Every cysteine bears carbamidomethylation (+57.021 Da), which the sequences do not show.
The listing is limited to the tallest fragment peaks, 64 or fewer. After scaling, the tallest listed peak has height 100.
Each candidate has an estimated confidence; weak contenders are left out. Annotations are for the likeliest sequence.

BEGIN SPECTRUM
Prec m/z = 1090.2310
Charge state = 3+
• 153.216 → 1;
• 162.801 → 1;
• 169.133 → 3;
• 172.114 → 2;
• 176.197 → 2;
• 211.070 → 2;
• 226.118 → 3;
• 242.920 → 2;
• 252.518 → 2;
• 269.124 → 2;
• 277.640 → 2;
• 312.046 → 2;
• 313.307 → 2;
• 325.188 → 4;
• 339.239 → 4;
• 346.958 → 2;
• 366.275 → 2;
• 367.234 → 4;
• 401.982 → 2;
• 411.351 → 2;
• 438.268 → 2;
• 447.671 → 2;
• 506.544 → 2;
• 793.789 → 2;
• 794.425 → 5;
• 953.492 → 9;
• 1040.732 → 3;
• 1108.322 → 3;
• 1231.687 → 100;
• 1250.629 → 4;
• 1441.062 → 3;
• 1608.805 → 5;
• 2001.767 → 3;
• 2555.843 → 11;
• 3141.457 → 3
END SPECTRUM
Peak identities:
m/z 794.425: y8
m/z 1231.687: y12
m/z 367.234: b4
m/z 953.492: b10
m/z 1250.629: b13
m/z 339.239: a4
m/z 226.118: internal PQ
m/z 325.188: internal PQV
m/z 438.268: internal LPQV
Leading candidate: LGPVPSATTEPAEAQSATSELPQVLSTSTGLTK
Probability correct: 60%

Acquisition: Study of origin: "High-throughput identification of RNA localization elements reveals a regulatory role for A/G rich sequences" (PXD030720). The sample analysed here came from Mus musculus. The study identifies RNA sequence elements in mouse 3′ UTRs that direct transcripts to neurites, using a massively parallel reporter assay in neuronal cell lines. Proteins binding the identified localization elements were found by pull-down with desthiobiotinylated RNA probes from lysates of differentiated CAD or N2a cells, followed by LC-MS/MS. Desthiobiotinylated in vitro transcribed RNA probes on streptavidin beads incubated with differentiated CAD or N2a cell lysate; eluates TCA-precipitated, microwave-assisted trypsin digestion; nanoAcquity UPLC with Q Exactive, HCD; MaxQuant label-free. Sample details: material: RNA pull-down eluate from differentiated neuronal cell lysate; extract: desthiobiotinylated RNA affinity purification. For digestion, trypsin was used. Instrument for these spectra: Q Exactive HF. Charge deconvolution was applied to those fragments whose charge was readable.